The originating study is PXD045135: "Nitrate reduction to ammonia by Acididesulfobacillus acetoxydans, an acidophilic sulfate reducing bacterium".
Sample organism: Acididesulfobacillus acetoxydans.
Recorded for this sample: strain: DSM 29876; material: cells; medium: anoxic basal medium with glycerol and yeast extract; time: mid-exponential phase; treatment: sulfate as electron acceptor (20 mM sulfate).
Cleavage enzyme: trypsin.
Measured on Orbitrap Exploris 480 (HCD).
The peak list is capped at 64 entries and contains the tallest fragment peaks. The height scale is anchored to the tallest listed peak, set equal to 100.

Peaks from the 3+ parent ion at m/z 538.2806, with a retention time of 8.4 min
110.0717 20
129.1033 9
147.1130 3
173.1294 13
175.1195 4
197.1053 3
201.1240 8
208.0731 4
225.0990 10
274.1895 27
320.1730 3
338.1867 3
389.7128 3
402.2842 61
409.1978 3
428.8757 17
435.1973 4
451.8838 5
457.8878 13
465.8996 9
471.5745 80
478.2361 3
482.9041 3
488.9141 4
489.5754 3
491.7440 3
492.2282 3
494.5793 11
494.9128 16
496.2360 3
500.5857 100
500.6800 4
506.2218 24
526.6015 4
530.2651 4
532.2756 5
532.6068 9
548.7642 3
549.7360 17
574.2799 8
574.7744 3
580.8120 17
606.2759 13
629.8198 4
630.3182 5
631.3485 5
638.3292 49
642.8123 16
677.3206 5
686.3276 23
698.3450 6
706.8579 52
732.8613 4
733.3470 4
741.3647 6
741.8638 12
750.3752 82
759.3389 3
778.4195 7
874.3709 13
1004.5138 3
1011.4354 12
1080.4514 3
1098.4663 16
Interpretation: ISHDRPEFNDVRK (confidence 99%)
Chemical formula: C69H109N23O22
Mass error: +5.1 ppm
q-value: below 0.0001
Order taken from the database: P6-E7, V11-R12
Peak annotations: 110.0717 imm(H), 129.1033 y1-H2O, 147.1130 y1, 173.1294 a2, 197.1053 SH-CO internal, 201.1240 b2, 225.0990 SH internal, 320.1730 b3-H2O, 338.1867 b3, 389.7128 y6 2+, 402.2842 y3, 409.1978 b7-H2O 2+, 435.1973 b4-H2O, 471.5745 y11 3+, 491.7440 b8 2+, 500.5857 y12 3+, 532.2756 prec-H2O 3+, 532.6068 prec-NH3 3+, 548.7642 b9 2+, 580.8120 y9 2+, 606.2759 b10 2+, 629.8198 y10-NH3 2+, 630.3182 y10-NH3 2+ M+1, 631.3485 y5, 638.3292 y10 2+, 698.3450 y11-NH3 2+, 706.8579 y11 2+, 741.3647 y12-H2O 2+, 741.8638 y12-NH3 2+, 750.3752 y12 2+, 778.4195 y6, 1004.5138 y8